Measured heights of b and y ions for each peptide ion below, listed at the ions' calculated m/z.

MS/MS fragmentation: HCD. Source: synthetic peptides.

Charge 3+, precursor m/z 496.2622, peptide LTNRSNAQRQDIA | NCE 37
203.139 1 y2+
215.139 4 b2+
485.283 2 b4+
521.281 4 b9++
572.315 1 b5+
585.310 3 b10++
602.326 2 y5+
636.824 13 y11++
642.824 100 b11++
686.358 3 b6+
687.348 23 y12++
730.384 2 y6+
757.395 1 b7+
801.421 1 y7+
885.454 1 b8+

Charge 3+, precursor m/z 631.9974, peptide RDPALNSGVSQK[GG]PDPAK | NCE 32
147.113 19 y1+
218.150 9 y2+
272.135 17 b2+
277.158 4 b5++
315.203 100 y3+
334.180 6 b6++
369.188 9 b3+
377.696 6 b7++
430.230 9 y4+
440.225 43 b4+
492.759 13 y8++
499.257 5 b10++
527.282 92 y5+
553.309 52 b5+
614.320 6 y11++
667.352 34 b6+
671.341 3 y12++
684.355 13 b12++
754.384 12 b7+
769.420 37 y6+
790.395 6 b14++
811.406 100 b8+
897.479 11 y7+
910.474 39 b9+
984.511 78 y8+
997.506 12 b10+
1083.579 10 y9+
1125.565 23 b11+
1140.601 10 y10+
1227.633 7 y11+
1341.676 3 y12+

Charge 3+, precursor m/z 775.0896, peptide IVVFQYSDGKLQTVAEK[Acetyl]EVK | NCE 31
147.113 17 y1+
213.160 100 b2+
246.181 5 y2+
312.228 26 b3+
459.297 4 b4+
545.329 22 y4+
674.372 8 y5+
686.396 17 y12++
745.409 39 y6+
787.425 33 y14++
844.477 16 y7+
868.957 71 y15++
932.986 27 y16++
945.525 31 y8+
1006.520 69 y17++
1056.055 52 y18++
1073.584 25 y9+
1186.668 30 y10+
1371.784 6 y12+

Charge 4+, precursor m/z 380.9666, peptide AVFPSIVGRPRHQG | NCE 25
171.113 13 b2+
318.181 2 b3+
341.157 1 y3+
369.544 2 y10+++
401.895 100 y11+++
404.220 7 y7++
450.918 37 y12+++
453.754 24 y8++
464.274 6 b9++
510.297 20 y9++
553.812 78 y10++
594.311 2 y5+
602.339 65 y11++
675.873 2 y12++

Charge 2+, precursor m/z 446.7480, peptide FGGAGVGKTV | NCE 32
118.086 23 y1+
205.097 100 b2+
219.134 32 y2+
262.119 96 b3+
333.156 9 b4+
347.229 18 y3+
404.250 64 y4+
503.319 14 y5+
560.340 50 y6+
631.377 10 y7+
688.399 32 y8+
745.420 64 y9+
775.410 7 b9+

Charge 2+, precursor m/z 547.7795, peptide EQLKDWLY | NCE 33
182.081 100 y1+
258.108 16 b2+
295.165 15 y2+
371.193 5 b3+
499.287 2 b4+
614.314 10 b5+
724.366 12 y5+
800.394 22 b6+
837.451 12 y6+
913.478 6 b7+

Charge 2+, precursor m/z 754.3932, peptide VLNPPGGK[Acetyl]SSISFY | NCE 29
182.081 54 y1+
213.160 73 b2+
327.203 72 b3+
329.150 100 y2+
403.232 11 b8++
416.182 15 y3+
424.255 12 b4+
446.748 3 b9++
521.308 3 b5+
529.266 3 y4+
578.330 4 b6+
805.457 28 b8+
892.489 21 b9+
979.521 28 b10+
1084.531 14 y10+
1092.605 40 b11+
1179.637 30 b12+
1181.584 96 y11+
1326.705 8 b13+

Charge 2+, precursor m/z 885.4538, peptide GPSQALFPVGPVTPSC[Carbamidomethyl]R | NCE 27
155.081 1 b2+
370.172 5 b4+
441.209 4 b5+
519.234 11 y4+
535.277 2 y10++
554.293 10 b6+
608.811 3 y11++
620.282 4 y5+
701.362 23 b7+
798.414 1 b8+
816.403 8 y7+
873.425 17 y8+
897.483 6 b9+
954.504 3 b10+
972.493 3 y9+
1069.546 100 y10+
1150.625 1 b12+
1216.614 31 y11+
1251.673 3 b13+
1329.698 11 y12+
1400.735 5 y13+

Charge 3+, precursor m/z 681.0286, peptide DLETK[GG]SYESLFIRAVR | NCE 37
175.119 24 y1+
229.118 25 b2+
345.224 2 y3+
358.161 7 b3+
381.243 4 y6++
481.301 18 y8++
545.822 10 y9++
627.354 30 y10++
670.870 100 y11++
791.939 29 y12++
842.462 43 y13++
906.984 29 y14++
961.594 3 y8+

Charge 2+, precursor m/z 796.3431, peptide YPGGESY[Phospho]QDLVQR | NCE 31
175.119 6 y1+
261.123 5 b2+
303.178 10 y2+
318.145 4 b3+
375.166 2 b4+
402.246 8 y3+
504.209 4 b5+
515.330 14 y4+
544.742 2 y8++
630.357 6 y5+
666.285 3 y11++
714.811 100 y12++
758.416 7 y6+
1001.445 6 y7+
1077.356 4 b9+
1088.477 19 y8+
1190.440 1 b10+
1217.520 2 y9+
1274.541 8 y10+
1289.509 1 b11+
1331.563 25 y11+
1428.615 3 y12+